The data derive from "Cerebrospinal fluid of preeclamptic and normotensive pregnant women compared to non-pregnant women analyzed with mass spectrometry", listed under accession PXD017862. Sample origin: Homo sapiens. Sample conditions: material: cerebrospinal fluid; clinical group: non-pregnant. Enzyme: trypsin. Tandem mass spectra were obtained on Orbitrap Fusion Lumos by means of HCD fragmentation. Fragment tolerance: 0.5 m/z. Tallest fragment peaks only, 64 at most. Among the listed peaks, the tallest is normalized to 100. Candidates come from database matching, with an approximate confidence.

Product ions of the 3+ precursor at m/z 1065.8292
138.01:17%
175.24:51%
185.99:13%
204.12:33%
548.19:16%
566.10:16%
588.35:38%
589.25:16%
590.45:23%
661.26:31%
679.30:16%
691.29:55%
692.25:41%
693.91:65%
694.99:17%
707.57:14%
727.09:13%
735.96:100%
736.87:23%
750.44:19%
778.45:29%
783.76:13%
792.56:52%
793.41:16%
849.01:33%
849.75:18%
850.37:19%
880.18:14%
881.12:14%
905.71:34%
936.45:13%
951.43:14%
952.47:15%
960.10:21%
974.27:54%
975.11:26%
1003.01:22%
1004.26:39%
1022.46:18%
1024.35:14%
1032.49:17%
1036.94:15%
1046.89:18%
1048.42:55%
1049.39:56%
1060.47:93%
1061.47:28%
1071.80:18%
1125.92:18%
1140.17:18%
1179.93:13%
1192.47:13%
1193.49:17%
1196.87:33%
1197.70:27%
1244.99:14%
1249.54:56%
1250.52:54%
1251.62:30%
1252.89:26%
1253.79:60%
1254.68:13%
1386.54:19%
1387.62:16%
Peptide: RHQEAQ[+0.9840]EAC[+57.0215]SSQGLILHGSGMLLPC[+57.0215]GSDR (prob. 0.50); RHQ[+0.9840]EAQEAC[+57.0215]SSQGLILHGSGMLLPC[+57.0215]GSDR (prob. 0.35); RHQEAQEAC[+57.0215]SSQ[+0.9840]GLILHGSGMLLPC[+57.0215]GSDR (prob. 0.05)
The site of the modification is ambiguous.
Protein: Amyloid beta precursor like protein 1 (APLP1, P51693) | Position in protein: 173-201 | Taxon: Homo sapiens | Measured neutral mass: 3194.466 Da
Peak labels under the best match: 175.24 = y1; 691.29 = y6; 1048.42 = y9; 1192.47 = y11; 1249.54 = y12; 1386.54 = y13; 693.91 = y13²⁺; 750.44 = y14²⁺; 880.18 = b7; 951.43 = b8; 707.57 = b12²⁺; 735.96 = b13²⁺; 792.56 = b14²⁺; 849.01 = b15²⁺; 905.71 = b16²⁺; 974.27 = b17²⁺; 1140.17 = b21²⁺; 1196.87 = b22²⁺; 1036.94 = b19-H2O²⁺; 1250.52 = y12 isotope